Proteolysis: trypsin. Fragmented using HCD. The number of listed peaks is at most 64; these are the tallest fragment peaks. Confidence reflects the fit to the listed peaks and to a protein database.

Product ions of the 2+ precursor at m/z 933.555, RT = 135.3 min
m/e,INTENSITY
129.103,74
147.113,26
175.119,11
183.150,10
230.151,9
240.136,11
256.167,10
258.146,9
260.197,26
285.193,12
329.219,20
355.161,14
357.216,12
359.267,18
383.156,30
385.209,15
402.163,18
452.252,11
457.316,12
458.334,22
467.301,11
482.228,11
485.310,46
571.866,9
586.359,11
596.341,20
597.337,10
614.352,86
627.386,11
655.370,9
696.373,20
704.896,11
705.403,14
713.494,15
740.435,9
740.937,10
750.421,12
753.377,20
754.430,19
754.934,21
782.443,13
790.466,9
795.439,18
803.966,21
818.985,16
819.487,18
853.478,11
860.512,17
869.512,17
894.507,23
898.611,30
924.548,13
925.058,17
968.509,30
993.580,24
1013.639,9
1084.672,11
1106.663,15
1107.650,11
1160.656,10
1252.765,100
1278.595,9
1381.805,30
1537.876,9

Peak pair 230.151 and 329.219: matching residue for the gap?
That is a gap of 99.068, so it matches valine (V) (residue mass 99.068).

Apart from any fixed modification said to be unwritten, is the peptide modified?
Negative.

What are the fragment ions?
y1+ (147.113), y2+ (260.197), y3+ (359.267), y4+ (458.334), y7+ (713.494), y9+ (898.611), y10+ (1013.639), y11+ (1084.672), y13+ (1252.765), y14+ (1381.805), y15++ (740.937), y17++ (818.985), y18++ (869.512), b2+ (230.151), b3+ (329.219), b5+ (485.310), b6+ (614.352), b8+ (782.443), b9+ (853.478), b10+ (968.509), b15++ (704.896), b16++ (754.430), b17++ (803.966), b18++ (860.512), y1-H2O+ (129.103), b5-H2O+ (467.301), b6-H2O+ (596.341), a5+ (457.316), a6+ (586.359), parent-H2O++ (924.548), int PAA (240.136), int VGV (256.167), int TVG (258.146), int KGV (285.193), int PAAD (355.161), int TVGV (357.216), int VGVE (385.209), b15++ M+1 (705.403), b16++ M+1 (754.934), y17++ M+1 (819.487), parent-H2O++ M+1 (925.058)

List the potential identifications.
1. KTVGVEPAADGKGVVVVIK [confident, 99%]

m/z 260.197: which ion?
Peak at m/z 260.197, assigned y2+: the last 2 residues (IK), charge 1+.

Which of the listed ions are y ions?
y1, y2, y3, y4, y7, y9, y10, y11, y13, y14, y15, y17 and y18.

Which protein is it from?
Large ribosomal subunit protein eL28 (RPL28, P46779), residues 47 to 65.

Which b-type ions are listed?
b2, b3, b5, b6, b8, b9, b10, b15, b16, b17 and b18.